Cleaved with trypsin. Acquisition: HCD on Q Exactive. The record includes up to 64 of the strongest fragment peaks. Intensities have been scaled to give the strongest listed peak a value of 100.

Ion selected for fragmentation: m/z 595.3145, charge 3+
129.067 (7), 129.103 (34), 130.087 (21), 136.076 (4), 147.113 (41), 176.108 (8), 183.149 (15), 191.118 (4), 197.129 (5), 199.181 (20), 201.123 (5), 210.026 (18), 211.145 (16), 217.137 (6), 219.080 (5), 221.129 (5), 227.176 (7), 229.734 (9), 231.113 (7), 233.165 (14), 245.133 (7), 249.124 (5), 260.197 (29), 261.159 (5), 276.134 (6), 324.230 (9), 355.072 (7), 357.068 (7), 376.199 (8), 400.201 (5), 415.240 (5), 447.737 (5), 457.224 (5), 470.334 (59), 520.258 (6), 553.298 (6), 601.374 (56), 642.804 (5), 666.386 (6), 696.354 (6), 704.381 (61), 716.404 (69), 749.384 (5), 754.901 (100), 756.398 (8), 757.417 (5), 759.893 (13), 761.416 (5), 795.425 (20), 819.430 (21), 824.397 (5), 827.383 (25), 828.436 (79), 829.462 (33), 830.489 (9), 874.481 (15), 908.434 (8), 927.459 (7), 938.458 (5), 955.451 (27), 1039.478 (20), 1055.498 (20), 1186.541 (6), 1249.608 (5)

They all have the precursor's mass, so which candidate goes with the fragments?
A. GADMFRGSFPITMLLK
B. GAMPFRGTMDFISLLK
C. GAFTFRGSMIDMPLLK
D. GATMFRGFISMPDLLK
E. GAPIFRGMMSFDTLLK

C, namely GAFTFRGSMIDMPLLK.

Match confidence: almost certain
Labelled peaks: {"b(2)": 129.067, "y(1)-H2O": 129.103, "y(1)-NH3": 130.087, "y(1)": 147.113, "int PL-CO": 183.149, "int LL-CO": 199.181, "int PL": 211.145, "int MI-CO": 217.137, "int SM": 219.080, "int FT-CO": 221.129, "int LL": 227.176, "int FT-H2O": 231.113, "int MI": 245.133, "int FT": 249.124, "y(2)": 260.197, "b(3)": 276.134, "int PLL": 324.230, "y(7)^2": 415.240, "y(4)": 470.334, "y(5)": 601.374, "y(12)^2": 704.381, "y(6)": 716.404, "y(13)^2": 754.901, "y(14)-H2O^2": 819.430, "b(8)": 824.397, "y(14)^2": 828.436, "b(9)": 955.451}